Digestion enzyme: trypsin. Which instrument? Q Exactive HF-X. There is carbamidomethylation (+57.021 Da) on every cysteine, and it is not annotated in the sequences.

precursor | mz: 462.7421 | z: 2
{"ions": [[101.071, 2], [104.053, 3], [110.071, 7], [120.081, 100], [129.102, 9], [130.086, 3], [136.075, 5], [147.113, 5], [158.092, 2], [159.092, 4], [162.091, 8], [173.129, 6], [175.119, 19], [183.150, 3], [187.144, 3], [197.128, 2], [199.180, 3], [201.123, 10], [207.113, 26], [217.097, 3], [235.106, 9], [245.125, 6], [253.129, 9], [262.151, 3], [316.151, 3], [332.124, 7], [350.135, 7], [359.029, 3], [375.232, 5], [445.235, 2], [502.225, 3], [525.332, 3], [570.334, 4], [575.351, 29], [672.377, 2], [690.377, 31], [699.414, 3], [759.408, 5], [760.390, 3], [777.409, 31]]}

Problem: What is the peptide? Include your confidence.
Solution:
1) FSDISLSR, probability 0.99

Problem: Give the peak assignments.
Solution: 175.119 (y1); 262.151 (y2); 375.232 (y3); 575.351 (y5); 690.377 (y6); 777.409 (y7); 235.106 (b2); 350.135 (b3); 158.092 (y1-17); 245.125 (y2-17); 445.235 (y4-17); 672.377 (y6-18); 759.408 (y7-18); 760.390 (y7-17); 217.097 (b2-18); 332.124 (b3-18); 207.113 (a2); 173.129 (int. IS-28); 201.123 (int. IS); 316.151 (int. SDI); 120.081 (imm(F))

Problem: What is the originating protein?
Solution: Uncharacterized protein (DPMN_059409, A0A9D4C424, Dreissena polymorpha), residues 1339 to 1346 (not unique: other genes encoding it, 2).